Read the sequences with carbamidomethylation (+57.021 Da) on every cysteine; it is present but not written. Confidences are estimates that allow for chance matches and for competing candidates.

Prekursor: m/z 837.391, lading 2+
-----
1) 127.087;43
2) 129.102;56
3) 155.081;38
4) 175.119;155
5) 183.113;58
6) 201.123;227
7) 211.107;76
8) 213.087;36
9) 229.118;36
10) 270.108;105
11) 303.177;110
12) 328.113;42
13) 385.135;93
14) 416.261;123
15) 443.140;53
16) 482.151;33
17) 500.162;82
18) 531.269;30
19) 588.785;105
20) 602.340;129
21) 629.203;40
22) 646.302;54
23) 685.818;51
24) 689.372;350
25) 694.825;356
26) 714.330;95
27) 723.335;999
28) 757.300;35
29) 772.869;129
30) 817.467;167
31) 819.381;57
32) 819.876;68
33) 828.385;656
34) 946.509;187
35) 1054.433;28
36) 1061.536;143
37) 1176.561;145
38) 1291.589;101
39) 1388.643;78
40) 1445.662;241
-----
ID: EVGPDDDEKSWLQR
Estimated probability: 99%
Not ruled out: none
Modified residues: none
Chemical formula: C71H108N20O27
Monoisotopic mass: 1672.7693 Da
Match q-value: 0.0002
Measured neutral mass: 1672.767 Da
Residues the ladder does not order: none
Peaks accounted for:
y1 +R 175.119
y2 +Q 303.177
y3 +L 416.261
y4 +W 602.340
y5 +S 689.372
y6 +K 817.467
y7 +E 946.509
y8 +D 1061.536
y8²⁺ 531.269
y9 +D 1176.561
y9²⁺ 588.785
y10 +D 1291.589
y10²⁺ 646.302
y11 +P 1388.643
y11²⁺ 694.825
y12 +G 1445.662
y12²⁺ 723.335
y13²⁺ +V 772.869
b2 +EV 229.118
y11-H2O²⁺ 685.818
y12-H2O²⁺ 714.330
b2-H2O 211.107
b10-H2O 1054.433
a2 201.123
precursor-H2O²⁺ 828.385
internal GP-CO 127.087
internal GP 155.081
internal PD 213.087
internal GPD 270.108
internal PDD 328.113
internal GPDD 385.135
internal PDDD 443.140

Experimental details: Alkaline extraction (pH 12.5), acid precipitation (pH 4.5), resolubilization at pH 7.2, 3 kDa ultrafiltration; DTT/IAA, S-trap trypsin digestion; nanoLC C18 100-min gradient, Orbitrap Exploris 480 DDA. Sample details: organism: Glycine max; material: soybean protein isolate; extract: alkaline extraction, acid precipitation, soluble at pH 7.2, ultrafiltration 3 kDa. Digestion was done with trypsin. MS2 spectra: HCD, acquired on Orbitrap Exploris 480.